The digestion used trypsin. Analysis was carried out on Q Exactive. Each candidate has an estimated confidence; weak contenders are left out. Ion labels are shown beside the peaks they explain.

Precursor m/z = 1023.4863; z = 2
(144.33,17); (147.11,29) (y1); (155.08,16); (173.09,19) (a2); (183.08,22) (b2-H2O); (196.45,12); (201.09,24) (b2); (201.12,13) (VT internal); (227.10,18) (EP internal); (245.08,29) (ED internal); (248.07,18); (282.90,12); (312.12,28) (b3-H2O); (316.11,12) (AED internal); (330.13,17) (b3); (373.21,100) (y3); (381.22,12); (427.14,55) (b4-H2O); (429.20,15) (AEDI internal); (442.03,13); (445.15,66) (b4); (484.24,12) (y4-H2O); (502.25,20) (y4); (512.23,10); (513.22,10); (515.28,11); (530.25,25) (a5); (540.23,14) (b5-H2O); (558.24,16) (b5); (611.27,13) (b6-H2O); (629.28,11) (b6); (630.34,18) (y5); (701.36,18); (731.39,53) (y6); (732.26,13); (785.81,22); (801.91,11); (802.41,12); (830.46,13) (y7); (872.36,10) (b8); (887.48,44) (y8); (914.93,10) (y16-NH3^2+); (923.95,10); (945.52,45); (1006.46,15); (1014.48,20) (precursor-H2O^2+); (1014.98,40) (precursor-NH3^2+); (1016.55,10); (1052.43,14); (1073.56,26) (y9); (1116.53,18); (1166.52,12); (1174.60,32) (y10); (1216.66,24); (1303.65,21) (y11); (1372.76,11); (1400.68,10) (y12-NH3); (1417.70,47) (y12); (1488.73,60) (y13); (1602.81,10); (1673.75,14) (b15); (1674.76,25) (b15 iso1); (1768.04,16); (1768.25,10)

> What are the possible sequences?
EAEDIANETWGVTKEPEK
Conf.: secure

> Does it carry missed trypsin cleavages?
1, after K14.